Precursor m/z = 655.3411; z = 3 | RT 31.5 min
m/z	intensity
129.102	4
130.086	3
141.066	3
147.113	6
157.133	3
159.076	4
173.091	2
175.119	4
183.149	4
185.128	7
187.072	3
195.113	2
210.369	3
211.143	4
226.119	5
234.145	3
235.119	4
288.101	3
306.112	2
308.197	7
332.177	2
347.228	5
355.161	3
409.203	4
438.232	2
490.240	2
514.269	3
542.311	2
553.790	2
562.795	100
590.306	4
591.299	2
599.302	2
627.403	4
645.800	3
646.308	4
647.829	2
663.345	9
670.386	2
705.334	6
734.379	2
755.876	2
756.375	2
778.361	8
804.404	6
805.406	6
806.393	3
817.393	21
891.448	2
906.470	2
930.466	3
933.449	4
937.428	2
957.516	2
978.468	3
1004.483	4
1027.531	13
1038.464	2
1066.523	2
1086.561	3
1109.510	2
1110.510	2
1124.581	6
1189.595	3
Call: IATPAPHSPWTAAPQYQK (confidence 90%)
PTMs: none; Theoretical neutral mass: 1962.9952 Da; Mass error: +3.2 ppm; Matched intensity: 14%; Bonds covered: 8 of 17; Protein's organism: Homo sapiens; Peptide ends: one end was not made by the enzyme; Order taken from the database: I1-A2, T3-A5, P6-S8, P9-W10, T11-A12, P14-Q15, Y16-Q17
Identified fragments: 129.102 [y1-H2O]; 130.086 [y1-NH3]; 147.113 [y1]; 157.133 [a2]; 185.128 [b2]; 332.177 [y5^2+]; 438.232 [y3]; 663.345 [y5]; 734.379 [y6]; 755.876 [y13^2+]; 756.375 [y13^2+ isotope]; 906.470 [y8]; 1189.595 [y10]

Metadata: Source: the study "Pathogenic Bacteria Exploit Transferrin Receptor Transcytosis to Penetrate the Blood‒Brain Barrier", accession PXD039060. Sample: Homo sapiens. Conditions of this sample: strain: HBMEC (human brain microvascular endothelial cells). Peptides were generated by digestion with trypsin. Peptides were fragmented with HCD and the spectra were recorded on Q Exactive HF.